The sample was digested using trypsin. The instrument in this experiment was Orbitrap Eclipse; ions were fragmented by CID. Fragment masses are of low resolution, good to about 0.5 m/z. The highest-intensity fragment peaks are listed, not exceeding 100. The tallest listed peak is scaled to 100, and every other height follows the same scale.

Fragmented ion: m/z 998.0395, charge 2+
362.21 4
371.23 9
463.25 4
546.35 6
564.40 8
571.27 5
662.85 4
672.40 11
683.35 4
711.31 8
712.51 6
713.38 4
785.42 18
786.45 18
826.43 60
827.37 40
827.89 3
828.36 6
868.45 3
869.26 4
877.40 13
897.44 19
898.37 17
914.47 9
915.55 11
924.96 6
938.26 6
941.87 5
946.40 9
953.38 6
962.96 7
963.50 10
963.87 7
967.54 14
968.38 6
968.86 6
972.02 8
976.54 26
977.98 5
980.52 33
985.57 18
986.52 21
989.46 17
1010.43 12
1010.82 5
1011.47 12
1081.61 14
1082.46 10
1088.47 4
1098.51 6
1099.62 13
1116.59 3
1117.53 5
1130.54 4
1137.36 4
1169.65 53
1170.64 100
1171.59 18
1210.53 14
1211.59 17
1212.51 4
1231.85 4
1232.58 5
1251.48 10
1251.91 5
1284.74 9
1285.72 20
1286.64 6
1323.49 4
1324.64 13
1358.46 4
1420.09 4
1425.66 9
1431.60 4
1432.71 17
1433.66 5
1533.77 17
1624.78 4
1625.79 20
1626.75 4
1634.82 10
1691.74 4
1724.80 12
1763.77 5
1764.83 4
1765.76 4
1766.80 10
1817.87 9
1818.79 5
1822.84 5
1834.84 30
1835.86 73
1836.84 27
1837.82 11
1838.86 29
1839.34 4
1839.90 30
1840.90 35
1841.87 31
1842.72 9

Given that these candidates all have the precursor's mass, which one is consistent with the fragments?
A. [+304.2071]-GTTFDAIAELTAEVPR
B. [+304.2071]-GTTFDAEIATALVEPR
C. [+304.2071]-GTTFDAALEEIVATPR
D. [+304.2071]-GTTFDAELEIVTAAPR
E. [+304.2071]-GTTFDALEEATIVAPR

[+304.2071]-GTTFDAIAELTAEVPR (A). Matched b and y ion counts: 21 for A, 12 for B, 15 for C, 10 for D and 12 for E.

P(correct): 99%
Peaks accounted for: 371.23: y3+ | 571.27: y5+ | 672.40: y6+ | 785.42: y7+ | 914.47: y8+ | 985.57: y9+ | 1098.51: y10+ | 1169.65: y11+ | 1284.74: y12+ | 1431.60: y13+ | 362.21: b1+ | 463.25: b2+ | 564.40: b3+ | 711.31: b4+ | 826.43: b5+ | 897.44: b6+ | 1010.43: b7+ | 1081.61: b8+ | 1210.53: b9+ | 1624.78: b13+ | 967.54: y9-H2O+ | 546.35: b3-H2O+ | 683.35: a4+ | 827.37: b5+ 13C | 968.38: y9-H2O+ 13C | 1082.46: b8+ 13C